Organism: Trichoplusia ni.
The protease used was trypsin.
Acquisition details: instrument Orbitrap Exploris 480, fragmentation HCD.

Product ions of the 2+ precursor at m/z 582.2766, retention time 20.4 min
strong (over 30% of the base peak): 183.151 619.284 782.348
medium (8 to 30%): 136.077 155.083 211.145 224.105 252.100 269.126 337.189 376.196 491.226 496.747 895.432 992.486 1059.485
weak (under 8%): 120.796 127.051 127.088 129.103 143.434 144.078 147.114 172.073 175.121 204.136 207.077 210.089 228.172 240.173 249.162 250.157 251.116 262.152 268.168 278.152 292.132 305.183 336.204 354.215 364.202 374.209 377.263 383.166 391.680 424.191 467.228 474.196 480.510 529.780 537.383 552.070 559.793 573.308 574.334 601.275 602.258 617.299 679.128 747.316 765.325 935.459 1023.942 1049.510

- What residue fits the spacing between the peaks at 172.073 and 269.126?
  The distance between the peaks is 97.053, which fits the residue mass of proline (P), 97.053.

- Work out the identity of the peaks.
  175.121 y1
262.152 y2
376.196 y3
491.226 y4
619.284 y5
782.348 y6
391.680 y6++
895.432 y7
992.486 y8
496.747 y8++
1049.510 y9
172.073 b2
269.126 b3
474.196 y4-NH3
601.275 y5-H2O
602.258 y5-NH3
765.325 y6-NH3
383.166 y6-NH3++
251.116 b3-H2O
252.100 b3-NH3
364.202 b4-H2O
144.078 a2
127.088 internal-GP-CO
155.083 internal-GP
183.151 internal-PI-CO
211.145 internal-PI
268.168 internal-GPI
292.132 internal-YQ
374.209 internal-PIY
617.299 internal-PIYQD
136.077 immonium Y

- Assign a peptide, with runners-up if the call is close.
  NGPIYQDNSR (confidence 99%)

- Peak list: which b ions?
  b2 and b3.

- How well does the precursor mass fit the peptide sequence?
  The theoretical m/z is 582.2756, which gives an error of +1.7 ppm.